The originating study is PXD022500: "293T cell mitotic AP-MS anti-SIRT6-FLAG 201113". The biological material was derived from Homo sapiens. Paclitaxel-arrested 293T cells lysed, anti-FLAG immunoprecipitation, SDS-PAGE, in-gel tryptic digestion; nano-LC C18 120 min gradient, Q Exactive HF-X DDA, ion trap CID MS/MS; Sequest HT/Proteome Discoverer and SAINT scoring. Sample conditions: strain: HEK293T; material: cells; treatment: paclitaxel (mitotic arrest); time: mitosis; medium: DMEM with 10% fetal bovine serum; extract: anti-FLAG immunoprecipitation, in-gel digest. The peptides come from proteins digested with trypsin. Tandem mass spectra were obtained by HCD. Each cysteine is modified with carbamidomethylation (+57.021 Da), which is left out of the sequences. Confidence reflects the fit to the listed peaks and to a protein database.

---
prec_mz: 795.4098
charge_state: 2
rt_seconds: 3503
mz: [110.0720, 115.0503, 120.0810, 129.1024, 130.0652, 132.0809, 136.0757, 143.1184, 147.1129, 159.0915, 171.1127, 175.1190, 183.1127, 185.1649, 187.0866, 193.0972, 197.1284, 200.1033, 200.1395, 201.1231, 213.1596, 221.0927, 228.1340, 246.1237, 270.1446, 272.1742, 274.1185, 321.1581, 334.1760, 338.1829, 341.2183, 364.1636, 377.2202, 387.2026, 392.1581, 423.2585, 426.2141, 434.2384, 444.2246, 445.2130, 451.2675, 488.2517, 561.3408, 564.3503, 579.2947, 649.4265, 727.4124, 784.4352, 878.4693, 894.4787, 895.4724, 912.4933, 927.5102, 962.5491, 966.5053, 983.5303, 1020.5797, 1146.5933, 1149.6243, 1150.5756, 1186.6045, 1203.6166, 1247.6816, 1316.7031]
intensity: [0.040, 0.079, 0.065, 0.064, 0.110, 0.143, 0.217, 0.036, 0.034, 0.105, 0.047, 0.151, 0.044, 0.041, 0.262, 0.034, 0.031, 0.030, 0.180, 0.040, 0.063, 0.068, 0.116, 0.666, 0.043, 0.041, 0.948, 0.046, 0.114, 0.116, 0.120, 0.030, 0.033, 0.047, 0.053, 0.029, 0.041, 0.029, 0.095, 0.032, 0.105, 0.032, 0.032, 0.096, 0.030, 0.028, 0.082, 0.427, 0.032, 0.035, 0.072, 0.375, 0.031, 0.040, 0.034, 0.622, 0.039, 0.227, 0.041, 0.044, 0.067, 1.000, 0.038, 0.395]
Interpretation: SWLGYAQGYLLYR
Reliability: 0.99
Modified residues: none | Elemental formula: C77H108N18O19 | Precursor error: +0.8 ppm | Matched intensity: 74% | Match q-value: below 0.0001 | From protein: E3 ubiquitin-protein ligase MYCBP2 (MYCBP2, O75592) | Protein positions: 414-426 | Precursor neutral mass: 1588.805 Da
Ions assigned:
1203.6166 → y10
274.1185 → b2
246.1237 → a2
983.5303 → y8
784.4352 → y6
1316.7031 → y11
912.4933 → y7
1146.5933 → y9
136.0757 → imm(Y)
175.1190 → y1
338.1829 → y2
334.1760 → internal-LGY
159.0915 → imm(W)
451.2675 → y3
564.3503 → y4
444.2246 → b4
727.4124 → y5
895.4724 → y7-NH3
221.0927 → internal-GY
387.2026 → b3
171.1127 → internal-LG
321.1581 → y2-NH3
426.2141 → b4-H2O
143.1184 → internal-LG-CO
966.5053 → y8-NH3
193.0972 → internal-GY-CO
200.1033 → internal-AQ
434.2384 → y3-NH3